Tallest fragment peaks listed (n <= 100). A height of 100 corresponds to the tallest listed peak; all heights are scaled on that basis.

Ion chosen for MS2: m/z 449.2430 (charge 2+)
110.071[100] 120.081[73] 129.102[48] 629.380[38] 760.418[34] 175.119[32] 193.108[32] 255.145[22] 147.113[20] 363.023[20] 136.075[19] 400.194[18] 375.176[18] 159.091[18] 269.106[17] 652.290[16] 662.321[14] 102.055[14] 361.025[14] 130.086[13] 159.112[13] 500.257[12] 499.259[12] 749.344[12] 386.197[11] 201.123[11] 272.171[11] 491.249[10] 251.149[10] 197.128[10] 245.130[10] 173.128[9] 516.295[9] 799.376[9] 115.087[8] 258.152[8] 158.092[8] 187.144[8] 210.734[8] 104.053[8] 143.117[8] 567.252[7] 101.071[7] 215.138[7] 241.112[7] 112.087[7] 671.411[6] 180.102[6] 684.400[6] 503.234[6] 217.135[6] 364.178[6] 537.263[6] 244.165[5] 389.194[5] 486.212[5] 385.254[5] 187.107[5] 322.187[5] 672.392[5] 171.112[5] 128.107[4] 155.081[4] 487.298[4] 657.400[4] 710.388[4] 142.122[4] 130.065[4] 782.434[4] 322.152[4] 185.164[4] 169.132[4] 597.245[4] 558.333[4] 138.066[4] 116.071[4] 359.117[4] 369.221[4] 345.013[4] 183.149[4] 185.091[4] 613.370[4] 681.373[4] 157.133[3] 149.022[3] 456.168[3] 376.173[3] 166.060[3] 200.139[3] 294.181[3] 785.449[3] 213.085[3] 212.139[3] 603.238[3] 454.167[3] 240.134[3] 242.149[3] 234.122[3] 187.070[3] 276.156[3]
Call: HMLMLPR (very strong)
Modified residues: none; Chemical formula: C39H68N12O8S2; Error: -1.1 ppm; Share of listed intensity explained: 29%; Neutral mass: 896.471 Da; Order not fixed by the main ion series: none
Peak assignments:
m/z 104.053: M immonium
m/z 110.071: H immonium
m/z 112.087: R-17 immonium
m/z 158.092: y1-17
m/z 175.119: y1
m/z 241.112: a2
m/z 255.145: y2-17
m/z 269.106: b2
m/z 272.171: y2
m/z 364.178: b3-18
m/z 376.173: MLM internal
m/z 385.254: y3
m/z 516.295: y4
m/z 629.380: y5
m/z 760.418: y6

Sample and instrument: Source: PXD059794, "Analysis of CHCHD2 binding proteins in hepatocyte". Species sampled: Mus musculus. The protease here was trypsin. Note that the instrument was Q Exactive HF.